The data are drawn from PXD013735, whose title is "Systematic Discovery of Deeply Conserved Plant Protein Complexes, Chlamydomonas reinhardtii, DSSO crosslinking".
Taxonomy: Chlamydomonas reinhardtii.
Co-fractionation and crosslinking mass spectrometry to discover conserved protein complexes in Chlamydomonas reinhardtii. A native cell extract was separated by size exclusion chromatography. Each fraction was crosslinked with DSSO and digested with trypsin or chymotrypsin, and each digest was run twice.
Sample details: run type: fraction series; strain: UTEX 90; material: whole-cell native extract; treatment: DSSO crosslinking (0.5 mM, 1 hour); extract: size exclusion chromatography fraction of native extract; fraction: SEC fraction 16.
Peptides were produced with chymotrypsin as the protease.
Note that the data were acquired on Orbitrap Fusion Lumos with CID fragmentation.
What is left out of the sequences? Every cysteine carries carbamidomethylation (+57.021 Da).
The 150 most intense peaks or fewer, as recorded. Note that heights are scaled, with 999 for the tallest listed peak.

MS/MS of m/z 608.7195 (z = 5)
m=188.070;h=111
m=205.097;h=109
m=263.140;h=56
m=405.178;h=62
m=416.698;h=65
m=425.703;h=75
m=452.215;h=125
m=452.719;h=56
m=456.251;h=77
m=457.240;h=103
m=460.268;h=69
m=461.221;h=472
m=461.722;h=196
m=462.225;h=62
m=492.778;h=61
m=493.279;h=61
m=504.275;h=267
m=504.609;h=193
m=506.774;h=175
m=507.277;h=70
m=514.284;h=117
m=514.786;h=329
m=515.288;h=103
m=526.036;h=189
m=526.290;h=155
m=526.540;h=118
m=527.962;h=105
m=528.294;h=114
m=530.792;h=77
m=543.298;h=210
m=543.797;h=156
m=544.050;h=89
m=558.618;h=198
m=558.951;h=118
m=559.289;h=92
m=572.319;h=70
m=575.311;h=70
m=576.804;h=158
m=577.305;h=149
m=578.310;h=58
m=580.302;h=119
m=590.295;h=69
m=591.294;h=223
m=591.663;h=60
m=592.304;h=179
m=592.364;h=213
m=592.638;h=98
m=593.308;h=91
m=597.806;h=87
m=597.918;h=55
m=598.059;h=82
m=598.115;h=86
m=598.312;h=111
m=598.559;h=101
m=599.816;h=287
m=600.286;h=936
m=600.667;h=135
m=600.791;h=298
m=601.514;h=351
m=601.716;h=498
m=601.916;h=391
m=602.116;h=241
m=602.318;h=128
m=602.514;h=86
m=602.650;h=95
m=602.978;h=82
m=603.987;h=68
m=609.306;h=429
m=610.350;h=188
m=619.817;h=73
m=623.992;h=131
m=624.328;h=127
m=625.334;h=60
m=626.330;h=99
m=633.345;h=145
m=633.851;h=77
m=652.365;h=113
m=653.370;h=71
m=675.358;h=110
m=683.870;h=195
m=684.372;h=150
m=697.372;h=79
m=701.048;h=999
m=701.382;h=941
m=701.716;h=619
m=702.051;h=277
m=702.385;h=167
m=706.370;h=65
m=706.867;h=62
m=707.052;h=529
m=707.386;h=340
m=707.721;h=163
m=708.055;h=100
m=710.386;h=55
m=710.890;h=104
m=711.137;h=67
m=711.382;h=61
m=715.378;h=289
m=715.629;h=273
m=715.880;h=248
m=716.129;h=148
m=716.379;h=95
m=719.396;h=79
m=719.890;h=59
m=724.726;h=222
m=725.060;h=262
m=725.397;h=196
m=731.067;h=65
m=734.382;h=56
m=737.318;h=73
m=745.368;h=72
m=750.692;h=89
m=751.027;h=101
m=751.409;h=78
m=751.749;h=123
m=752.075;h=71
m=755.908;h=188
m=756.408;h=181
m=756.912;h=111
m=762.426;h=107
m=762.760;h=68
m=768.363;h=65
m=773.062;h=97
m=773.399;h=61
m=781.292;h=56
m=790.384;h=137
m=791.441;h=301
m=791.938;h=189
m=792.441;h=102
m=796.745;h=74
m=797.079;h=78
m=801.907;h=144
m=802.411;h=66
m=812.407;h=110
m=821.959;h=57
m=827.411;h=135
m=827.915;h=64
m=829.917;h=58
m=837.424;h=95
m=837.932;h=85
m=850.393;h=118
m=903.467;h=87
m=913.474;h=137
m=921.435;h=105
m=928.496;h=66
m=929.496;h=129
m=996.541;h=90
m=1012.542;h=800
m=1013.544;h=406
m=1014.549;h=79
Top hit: AKSM[Oxidation]DTSLAPDKVELATISRDAASGKVVY
Match confidence: 90%
Calculated mass: 3038.5594 Da | Precursor mass error: +0.6 ppm | Cleavages seen: 10 of 28 | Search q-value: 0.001 | Source protein: Proteasome subunit alpha type (CHLRE_10g418100v5, A8ID63) | Residues: 200-228 | Species: Chlamydomonas reinhardtii | Precursor neutral mass: 3038.561 Da | Residues the ladder does not order: A1-S7, P10-E14, S19-A22, S24-Y29
Interpreted peaks: 652.365 y6 | 576.804 y11++ | 633.345 y12++ | 683.870 y13++ | 456.251 y13+++ | 719.396 y14++ | 707.052 y20+++ | 737.318 b7 | 850.393 b8 | 425.703 b8++ | 921.435 b9 | 461.221 b9++ | 745.368 b14++ | 801.907 b15++ | 837.424 b16++ | 558.618 b16+++ | 773.062 b22+++ | 796.745 b23+++ | 263.140 y2-H2O | 706.370 y7-NH3 | 675.358 y13-NH3++ | 710.386 y14-H2O++ | 416.698 b8-H2O++ | 452.215 b9-H2O++ | 452.719 b9-H2O++ iso1 | 461.722 b9++ iso1 | 462.225 b9++ iso2 | 558.951 b16+++ iso1 | 559.289 b16+++ iso2 | 577.305 y11++ iso1 | 633.851 y12++ iso1 | 653.370 y6 iso1 | 684.372 y13++ iso1 | 707.386 y20+++ iso1 | 707.721 y20+++ iso2 | 708.055 y20+++ iso3 | 773.399 b22+++ iso1 | 797.079 b23+++ iso1 | 802.411 b15++ iso1 | 837.932 b16++ iso1